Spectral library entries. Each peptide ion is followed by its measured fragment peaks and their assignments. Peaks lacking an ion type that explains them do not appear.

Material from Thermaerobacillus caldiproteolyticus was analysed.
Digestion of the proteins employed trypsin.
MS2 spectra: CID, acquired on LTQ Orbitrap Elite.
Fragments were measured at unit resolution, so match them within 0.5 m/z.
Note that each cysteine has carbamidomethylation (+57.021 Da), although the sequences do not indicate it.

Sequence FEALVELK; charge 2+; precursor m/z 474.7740
  672.45: 100 "y6"
  277.04: 46 "b2"
  249.07: 35 "a2"
  673.40: 30 "y6 13C"
  465.49: 26 "precursor-H2O²⁺"
  488.32: 14 "y4"
  601.39: 13 "y5"
  348.14: 10 "b3"
  461.23: 6 "b4"
  801.51: 6 "y7"
  389.21: 5 "y3"
  689.36: 4 "b6"
  602.37: 4 "y5 13C"
  433.23: 4 "a4"
  560.35: 3 "b5"
  489.31: 2 "y4 13C"
  462.35: 1 "b4 13C"
Assignment confidence: 99%

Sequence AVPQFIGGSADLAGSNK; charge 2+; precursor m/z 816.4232
  731.50: 100 "y15²⁺"
  976.43: 10 "y11"
  656.35: 5 "b6"
  919.46: 4 "y10"
  1236.74: 3 "y13"
  1089.57: 3 "y12"
  977.45: 3 "y11 13C"
  713.55: 2 "b7"
  1237.63: 2 "y13 13C"
  920.65: 2 "y10 13C"
  1227.67: 1 "b13"
  589.29: 1 "y6"
  1090.70: 1 "y12 13C"
  857.41: 1 "b9"
Assignment confidence: 99%